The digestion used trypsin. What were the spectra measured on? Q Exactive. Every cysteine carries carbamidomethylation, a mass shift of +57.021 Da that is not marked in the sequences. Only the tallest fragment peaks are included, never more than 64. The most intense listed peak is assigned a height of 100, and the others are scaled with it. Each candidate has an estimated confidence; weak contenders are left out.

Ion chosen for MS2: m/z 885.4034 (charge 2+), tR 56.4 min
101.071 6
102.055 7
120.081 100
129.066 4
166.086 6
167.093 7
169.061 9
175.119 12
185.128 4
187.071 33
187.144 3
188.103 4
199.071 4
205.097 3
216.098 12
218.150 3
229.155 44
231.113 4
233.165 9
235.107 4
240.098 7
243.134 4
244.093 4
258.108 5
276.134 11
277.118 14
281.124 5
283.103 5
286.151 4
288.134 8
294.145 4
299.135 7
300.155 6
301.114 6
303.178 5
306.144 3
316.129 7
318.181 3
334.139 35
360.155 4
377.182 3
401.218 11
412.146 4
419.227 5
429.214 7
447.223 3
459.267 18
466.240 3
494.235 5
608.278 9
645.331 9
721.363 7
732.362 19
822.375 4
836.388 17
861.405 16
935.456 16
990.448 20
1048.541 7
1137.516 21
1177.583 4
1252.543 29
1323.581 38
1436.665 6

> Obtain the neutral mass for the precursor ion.
The expression (m/z − 1.00728) × 2 evaluates to 1768.792 Da.

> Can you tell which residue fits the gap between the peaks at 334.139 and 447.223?
Between the peaks lies a gap of 113.084, matching leucine or isoleucine (L/I), for which the residue mass is 113.084.

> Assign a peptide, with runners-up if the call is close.
EGFIADFEESGEGVQR
Est. probability: 99%
Alternative assignments: none in contention

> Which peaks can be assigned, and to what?
F immonium 120.08
y12 1323.58
b3 334.14
b2 187.07
y11 1252.54
y10 1137.52
y9 990.45
y7 732.36
y4 459.27
y8 861.41
internal-FE 277.12
y1 175.12
b2-H2O 169.06
y6 645.33
b4-H2O 429.21
b3-H2O 316.13
a1 102.06
internal-IAD 300.16
y13 1436.67
Q immonium 101.07
y2 303.18
a4 419.23
y2-NH3 286.15
internal-GEG 244.09
internal-IA 185.13
internal-GFI 318.18
internal-GF 205.10
a3 306.14
b4 447.22

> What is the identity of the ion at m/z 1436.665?
The ion observed at m/z 1436.665 is y13. It represents the last 13 residues (IADFEESGEGVQR), charge 1+.

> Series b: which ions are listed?
b2, b3 and b4.